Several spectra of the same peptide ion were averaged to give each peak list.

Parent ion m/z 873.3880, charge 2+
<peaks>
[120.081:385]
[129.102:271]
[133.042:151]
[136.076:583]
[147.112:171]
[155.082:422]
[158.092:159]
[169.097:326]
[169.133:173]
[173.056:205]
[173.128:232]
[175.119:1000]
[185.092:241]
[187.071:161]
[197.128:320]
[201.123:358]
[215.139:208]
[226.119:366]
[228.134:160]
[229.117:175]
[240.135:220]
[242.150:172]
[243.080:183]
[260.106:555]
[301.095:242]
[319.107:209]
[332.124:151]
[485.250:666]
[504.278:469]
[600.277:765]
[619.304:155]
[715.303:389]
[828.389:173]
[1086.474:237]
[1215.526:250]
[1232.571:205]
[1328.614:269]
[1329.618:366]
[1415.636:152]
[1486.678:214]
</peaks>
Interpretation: VC[Carbamidomethyl]ASLEEELN[Deamidated]DYFR
Reliability: 0.99
Modified residues: carbamidomethylation on C2 and deamidation on N10 | Monoisotopic mass: 1744.7614 Da | Intensity explained: 62% | Order not shown by the fragments: V1-C2, Y12-F13
Fragment annotation: 175.119 (y1); 485.250 (y3); 600.277 (y4); 715.303 (y5); 828.389 (y6); 1086.474 (y8); 1215.526 (y9); 1328.614 (y10); 1415.636 (y11); 1486.678 (y12); 260.106 (b2); 158.092 (y1-NH3); 173.128 (internal-SL-CO); 201.123 (internal-SL); 229.117 (internal-LN[Deamidated]); 301.095 (internal-C[Carbamidomethyl]AS-H2O); 319.107 (internal-C[Carbamidomethyl]AS); 120.081 (imm(F)); 133.042 (imm(C(cam))); 136.076 (imm(Y)); 1329.618 (y10 isotope)

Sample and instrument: The sample originates from Escherichia coli. Spectra were acquired by HCD fragmentation.